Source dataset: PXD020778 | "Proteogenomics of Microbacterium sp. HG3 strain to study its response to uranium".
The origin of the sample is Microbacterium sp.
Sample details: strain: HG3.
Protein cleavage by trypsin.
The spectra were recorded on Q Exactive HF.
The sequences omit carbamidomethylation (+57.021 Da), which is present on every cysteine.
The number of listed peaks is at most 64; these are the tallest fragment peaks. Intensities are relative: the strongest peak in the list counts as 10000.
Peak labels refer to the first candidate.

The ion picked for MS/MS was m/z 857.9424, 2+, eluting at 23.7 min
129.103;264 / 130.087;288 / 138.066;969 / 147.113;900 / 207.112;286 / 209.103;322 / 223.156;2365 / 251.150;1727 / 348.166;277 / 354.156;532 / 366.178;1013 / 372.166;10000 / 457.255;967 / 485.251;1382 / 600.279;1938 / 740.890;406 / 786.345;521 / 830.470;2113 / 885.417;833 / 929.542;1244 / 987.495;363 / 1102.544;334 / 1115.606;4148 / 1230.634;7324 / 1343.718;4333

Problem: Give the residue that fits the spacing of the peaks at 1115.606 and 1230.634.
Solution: Subtraction gives 115.028, which matches the residue mass of aspartate (D) (115.027).

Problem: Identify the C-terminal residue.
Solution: K = lysine.

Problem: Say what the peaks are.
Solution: y(1) +K (147.113); y(7) (830.470); y(8) +V (929.542); y(10) +GE (1115.606); y(11) +D (1230.634); y(12) +I (1343.718); y(13)^2+ +H (740.890); b(3) +YAH (372.166); b(4) +I (485.251); b(5) +D (600.279); b(7) +GE (786.345); b(8) +V (885.417); y(1)-H2O (129.103); y(1)-NH3 (130.087); b(3)-H2O (354.156); a(2) (207.112); a(4) (457.255); internal-AH (209.103); internal-HI-CO (223.156); internal-HI (251.150); internal-HID (366.178)

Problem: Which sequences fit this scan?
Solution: YAHIDGEVPRTESLK (very strong)

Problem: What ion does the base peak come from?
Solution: The signal at m/z 372.166 corresponds to b(3), namely the first 3 residues (YAH), charge 1+.

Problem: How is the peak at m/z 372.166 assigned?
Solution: m/z 372.166 is identified as b(3), representing the first 3 residues (YAH), charge 1+.

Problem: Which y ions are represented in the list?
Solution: y1, y7, y8, y10, y11, y12 and y13.